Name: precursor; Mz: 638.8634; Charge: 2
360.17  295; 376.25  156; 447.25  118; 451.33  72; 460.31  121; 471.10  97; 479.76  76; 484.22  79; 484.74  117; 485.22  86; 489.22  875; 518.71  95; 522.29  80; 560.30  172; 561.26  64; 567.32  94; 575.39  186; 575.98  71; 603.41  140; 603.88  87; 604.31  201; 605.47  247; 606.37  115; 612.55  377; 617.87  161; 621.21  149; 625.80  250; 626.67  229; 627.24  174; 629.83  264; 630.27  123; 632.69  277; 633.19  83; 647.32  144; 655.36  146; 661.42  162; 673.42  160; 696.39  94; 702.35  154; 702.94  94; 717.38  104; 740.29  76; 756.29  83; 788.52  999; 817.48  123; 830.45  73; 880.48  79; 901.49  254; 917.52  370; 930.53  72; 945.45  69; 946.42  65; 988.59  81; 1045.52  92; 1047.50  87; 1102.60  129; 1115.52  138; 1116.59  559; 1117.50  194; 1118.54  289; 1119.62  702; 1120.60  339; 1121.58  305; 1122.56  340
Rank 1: (+304.21)-AALIDEAGGR
Conf.: high
Elemental formula: C48[13C]7H94N14[15N]2O18; Calculated monoisotopic mass: 1275.7108 Da; Explained intensity: 38%; Bond coverage: 9 of 9; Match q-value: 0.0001; From protein: Octaprenyl-diphosphate synthase, Dimethylallyltransferase, Geranyltranstransferase (Farnesyldiphosphate synthase), Geranylgeranyl pyrophosphate synthetase (KY5_7136, A0A291QL05); Position in protein: 303-312; Protein's organism: Streptomyces formicae; Measured neutral mass: 1275.712 Da
What each peak is:
360.17 → y4
489.22 → y5
604.31 → y6
717.38 → y7
830.45 → y8
901.49 → y9
451.33 → y9^2+
376.25 → b1
447.25 → b2
560.30 → b3
673.42 → b4
788.52 → b5
917.52 → b6
988.59 → b7
1045.52 → b8
1102.60 → b9
655.36 → b4-H2O
629.83 → precursor-H2O^2+
561.26 → b3 iso1

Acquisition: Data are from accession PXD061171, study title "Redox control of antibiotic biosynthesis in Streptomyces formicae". Taxon: Streptomyces formicae. Experimental condition: material: whole-cell biomass; medium: SFM agar; time: 5 days growth. Peptides were generated by digestion with trypsin. Instrument: Orbitrap Eclipse (fragmentation by CID). Fragment m/z values are accurate only to about 0.5.